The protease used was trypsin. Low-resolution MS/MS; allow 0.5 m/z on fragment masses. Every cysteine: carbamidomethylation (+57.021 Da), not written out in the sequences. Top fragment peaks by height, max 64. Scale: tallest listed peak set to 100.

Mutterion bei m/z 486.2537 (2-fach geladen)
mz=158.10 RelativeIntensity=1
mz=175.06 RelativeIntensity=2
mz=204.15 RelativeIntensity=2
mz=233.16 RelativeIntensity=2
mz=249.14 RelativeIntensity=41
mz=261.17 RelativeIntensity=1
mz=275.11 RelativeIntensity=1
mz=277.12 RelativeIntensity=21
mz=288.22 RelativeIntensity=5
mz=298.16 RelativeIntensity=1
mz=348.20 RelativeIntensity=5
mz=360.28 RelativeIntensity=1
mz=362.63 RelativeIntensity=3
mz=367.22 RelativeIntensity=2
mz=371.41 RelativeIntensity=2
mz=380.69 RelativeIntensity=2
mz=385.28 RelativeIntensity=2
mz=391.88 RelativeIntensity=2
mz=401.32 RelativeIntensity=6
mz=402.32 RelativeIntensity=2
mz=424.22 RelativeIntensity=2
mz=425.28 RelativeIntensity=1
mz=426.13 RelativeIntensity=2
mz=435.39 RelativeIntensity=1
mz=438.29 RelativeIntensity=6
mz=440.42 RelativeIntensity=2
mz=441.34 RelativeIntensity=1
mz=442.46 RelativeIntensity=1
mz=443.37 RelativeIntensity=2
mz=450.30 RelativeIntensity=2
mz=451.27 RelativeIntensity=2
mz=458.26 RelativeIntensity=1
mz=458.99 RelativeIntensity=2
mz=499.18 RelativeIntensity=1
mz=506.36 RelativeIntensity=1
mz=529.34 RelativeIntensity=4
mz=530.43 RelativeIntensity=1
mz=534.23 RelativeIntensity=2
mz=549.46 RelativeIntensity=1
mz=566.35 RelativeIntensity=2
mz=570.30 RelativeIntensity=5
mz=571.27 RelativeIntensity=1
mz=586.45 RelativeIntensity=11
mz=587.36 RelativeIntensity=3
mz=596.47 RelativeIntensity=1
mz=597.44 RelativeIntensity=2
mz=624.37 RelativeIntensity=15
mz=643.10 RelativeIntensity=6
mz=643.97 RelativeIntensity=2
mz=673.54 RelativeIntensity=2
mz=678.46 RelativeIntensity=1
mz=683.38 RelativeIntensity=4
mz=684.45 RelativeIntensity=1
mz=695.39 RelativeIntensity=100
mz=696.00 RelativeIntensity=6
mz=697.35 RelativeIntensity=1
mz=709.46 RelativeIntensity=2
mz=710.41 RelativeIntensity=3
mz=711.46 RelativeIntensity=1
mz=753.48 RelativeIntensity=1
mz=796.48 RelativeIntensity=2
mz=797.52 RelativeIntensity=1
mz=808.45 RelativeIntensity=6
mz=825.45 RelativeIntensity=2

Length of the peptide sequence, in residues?
Number of residues: 7.

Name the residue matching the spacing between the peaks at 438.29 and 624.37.
The residue mass of tryptophan (W) is 186.08, which matches the gap of 186.08.

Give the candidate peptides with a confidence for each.
YLAWYQK (high)

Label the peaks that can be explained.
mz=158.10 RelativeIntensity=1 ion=unknown
mz=175.06 RelativeIntensity=2 ion=unknown
mz=204.15 RelativeIntensity=2 ion=unknown
mz=233.16 RelativeIntensity=2 ion=unknown
mz=249.14 RelativeIntensity=41 ion=a2
mz=261.17 RelativeIntensity=1 ion=unknown
mz=275.11 RelativeIntensity=1 ion=unknown
mz=277.12 RelativeIntensity=21 ion=b2
mz=288.22 RelativeIntensity=5 ion=unknown
mz=298.16 RelativeIntensity=1 ion=unknown
mz=348.20 RelativeIntensity=5 ion=b3
mz=360.28 RelativeIntensity=1 ion=unknown
mz=362.63 RelativeIntensity=3 ion=unknown
mz=367.22 RelativeIntensity=2 ion=unknown
mz=371.41 RelativeIntensity=2 ion=unknown
mz=380.69 RelativeIntensity=2 ion=unknown
mz=385.28 RelativeIntensity=2 ion=unknown
mz=391.88 RelativeIntensity=2 ion=unknown
mz=401.32 RelativeIntensity=6 ion=unknown
mz=402.32 RelativeIntensity=2 ion=unknown
mz=424.22 RelativeIntensity=2 ion=unknown
mz=425.28 RelativeIntensity=1 ion=unknown
mz=426.13 RelativeIntensity=2 ion=unknown
mz=435.39 RelativeIntensity=1 ion=unknown
mz=438.29 RelativeIntensity=6 ion=y3
mz=440.42 RelativeIntensity=2 ion=unknown
mz=441.34 RelativeIntensity=1 ion=unknown
mz=442.46 RelativeIntensity=1 ion=unknown
mz=443.37 RelativeIntensity=2 ion=unknown
mz=450.30 RelativeIntensity=2 ion=unknown
mz=451.27 RelativeIntensity=2 ion=unknown
mz=458.26 RelativeIntensity=1 ion=unknown
mz=458.99 RelativeIntensity=2 ion=unknown
mz=499.18 RelativeIntensity=1 ion=unknown
mz=506.36 RelativeIntensity=1 ion=unknown
mz=529.34 RelativeIntensity=4 ion=unknown
mz=530.43 RelativeIntensity=1 ion=unknown
mz=534.23 RelativeIntensity=2 ion=b4
mz=549.46 RelativeIntensity=1 ion=unknown
mz=566.35 RelativeIntensity=2 ion=unknown
mz=570.30 RelativeIntensity=5 ion=unknown
mz=571.27 RelativeIntensity=1 ion=unknown
mz=586.45 RelativeIntensity=11 ion=unknown
mz=587.36 RelativeIntensity=3 ion=unknown
mz=596.47 RelativeIntensity=1 ion=unknown
mz=597.44 RelativeIntensity=2 ion=unknown
mz=624.37 RelativeIntensity=15 ion=y4
mz=643.10 RelativeIntensity=6 ion=unknown
mz=643.97 RelativeIntensity=2 ion=unknown
mz=673.54 RelativeIntensity=2 ion=unknown
mz=678.46 RelativeIntensity=1 ion=unknown
mz=683.38 RelativeIntensity=4 ion=unknown
mz=684.45 RelativeIntensity=1 ion=unknown
mz=695.39 RelativeIntensity=100 ion=y5
mz=696.00 RelativeIntensity=6 ion=unknown
mz=697.35 RelativeIntensity=1 ion=unknown
mz=709.46 RelativeIntensity=2 ion=unknown
mz=710.41 RelativeIntensity=3 ion=unknown
mz=711.46 RelativeIntensity=1 ion=unknown
mz=753.48 RelativeIntensity=1 ion=unknown
mz=796.48 RelativeIntensity=2 ion=unknown
mz=797.52 RelativeIntensity=1 ion=unknown
mz=808.45 RelativeIntensity=6 ion=unknown
mz=825.45 RelativeIntensity=2 ion=unknown

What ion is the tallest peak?
The signal at m/z 695.39 corresponds to y5, namely the last 5 residues (AWYQK), charge 1+.

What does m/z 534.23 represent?
What appears at m/z 534.23 is b4, namely the first 4 residues (YLAW), charge 1+.

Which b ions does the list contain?
b2, b3 and b4.

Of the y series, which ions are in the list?
y3, y4 and y5.